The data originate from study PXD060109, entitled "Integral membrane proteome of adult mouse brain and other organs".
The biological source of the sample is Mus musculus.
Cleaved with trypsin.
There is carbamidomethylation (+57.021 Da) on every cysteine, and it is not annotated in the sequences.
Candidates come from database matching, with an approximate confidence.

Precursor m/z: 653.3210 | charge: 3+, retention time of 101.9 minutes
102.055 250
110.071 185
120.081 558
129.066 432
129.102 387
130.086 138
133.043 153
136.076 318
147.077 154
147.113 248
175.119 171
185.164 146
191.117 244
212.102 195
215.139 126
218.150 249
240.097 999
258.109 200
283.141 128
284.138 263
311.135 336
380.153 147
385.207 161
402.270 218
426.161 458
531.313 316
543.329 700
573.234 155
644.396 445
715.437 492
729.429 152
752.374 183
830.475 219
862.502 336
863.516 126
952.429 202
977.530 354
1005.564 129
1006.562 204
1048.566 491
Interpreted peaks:
m/z 543.33: y4
m/z 120.08: imm. F
m/z 129.10: y1-H2O
m/z 102.06: imm. E
m/z 147.11: y1
m/z 191.12: a2
m/z 830.48: y7
m/z 110.07: imm. H
m/z 752.37: b7
m/z 385.21: internal TSVP
m/z 133.04: imm. C(cam)
m/z 729.43: y6
m/z 130.09: y1-NH3
Sequences that fit:
1. AFEHPGLCSETSVPWIK, probability 0.90
Modifications: only the fixed ones
Theoretical neutral mass: 1956.9404 Da
Error: +0.4 ppm
Explained intensity: 31%
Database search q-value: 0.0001
Taxon: Mus musculus
Observed mass: 1956.941 Da
Residues the ladder does not order: A1-L7, C8-E10, S12-V13, P14-I16
Likely co-fragmented peptide: EQADFAIEALAK [z=2] - y2 218.15, b2 258.11, y4 402.27, y5 531.31, y6 644.40, y7 715.44, y8 862.50, y9 977.53, y10 1048.57